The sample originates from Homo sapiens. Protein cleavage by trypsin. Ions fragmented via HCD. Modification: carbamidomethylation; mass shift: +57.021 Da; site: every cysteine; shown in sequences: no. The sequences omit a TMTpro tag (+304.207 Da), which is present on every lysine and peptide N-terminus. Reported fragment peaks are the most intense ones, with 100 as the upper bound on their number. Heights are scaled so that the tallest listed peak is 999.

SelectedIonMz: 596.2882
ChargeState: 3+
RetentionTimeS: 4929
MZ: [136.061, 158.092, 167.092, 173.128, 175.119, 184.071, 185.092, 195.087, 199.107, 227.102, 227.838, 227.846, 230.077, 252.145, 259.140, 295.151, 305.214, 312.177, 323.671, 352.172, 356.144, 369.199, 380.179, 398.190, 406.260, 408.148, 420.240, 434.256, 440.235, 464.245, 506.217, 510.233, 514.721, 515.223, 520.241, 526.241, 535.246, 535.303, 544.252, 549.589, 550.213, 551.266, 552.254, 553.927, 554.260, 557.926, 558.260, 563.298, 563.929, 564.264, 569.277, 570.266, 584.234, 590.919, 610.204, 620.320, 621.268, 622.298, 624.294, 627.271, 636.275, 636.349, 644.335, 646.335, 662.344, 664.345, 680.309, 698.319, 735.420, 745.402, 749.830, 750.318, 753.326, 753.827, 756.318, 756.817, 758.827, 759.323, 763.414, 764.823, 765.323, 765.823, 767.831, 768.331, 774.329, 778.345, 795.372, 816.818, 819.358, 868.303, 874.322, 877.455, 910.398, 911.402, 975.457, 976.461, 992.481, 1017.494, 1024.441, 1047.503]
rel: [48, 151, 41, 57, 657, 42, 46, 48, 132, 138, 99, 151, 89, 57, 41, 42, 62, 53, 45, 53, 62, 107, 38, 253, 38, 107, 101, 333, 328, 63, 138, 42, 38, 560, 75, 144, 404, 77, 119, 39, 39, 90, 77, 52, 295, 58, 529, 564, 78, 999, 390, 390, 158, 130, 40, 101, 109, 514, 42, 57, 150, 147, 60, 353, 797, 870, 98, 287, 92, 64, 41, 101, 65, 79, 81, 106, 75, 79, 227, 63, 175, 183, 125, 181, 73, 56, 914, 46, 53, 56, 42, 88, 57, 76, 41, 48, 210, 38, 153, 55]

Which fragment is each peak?
175.119 = y1 +R | 312.177 = y2 +H | 369.199 = y3 +G | 440.235 = y4 +A | 569.277 = y5 +E | 698.319 = y6 +E | 795.372 = y7 +P | 398.190 = y7++ | 910.398 = y8 +D | 1024.441 = y9 +N | 434.256 = b1 +E | 563.298 = b2 +E | 664.345 = b3 +T | 763.414 = b4 +V | 877.455 = b5 +N | 992.481 = b6 +D | 158.092 = y1-NH3 | 295.151 = y2-NH3 | 352.172 = y3-NH3 | 551.266 = y5-H2O | 552.254 = y5-NH3 | 680.309 = y6-H2O | 778.345 = y7-NH3 | 646.335 = b3-H2O | 745.402 = b4-H2O | 975.457 = b6-NH3 | 406.260 = a1 | 535.303 = a2 | 636.349 = a3 | 735.420 = a4 | 167.092 = int(GH-CO) | 195.087 = int(GH) | 199.107 = int(PE-CO) | 227.102 = int(PE) | 230.077 = int(ND) | 356.144 = int(PEE) | 305.214 = tag ion | 976.461 = b6-NH3 13C

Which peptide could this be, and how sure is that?
#1 EETVNDPEEAGHR (prob. 99%)

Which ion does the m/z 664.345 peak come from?
That's b3 at m/z 664.345, in other words the first 3 residues (EET), charge 1+.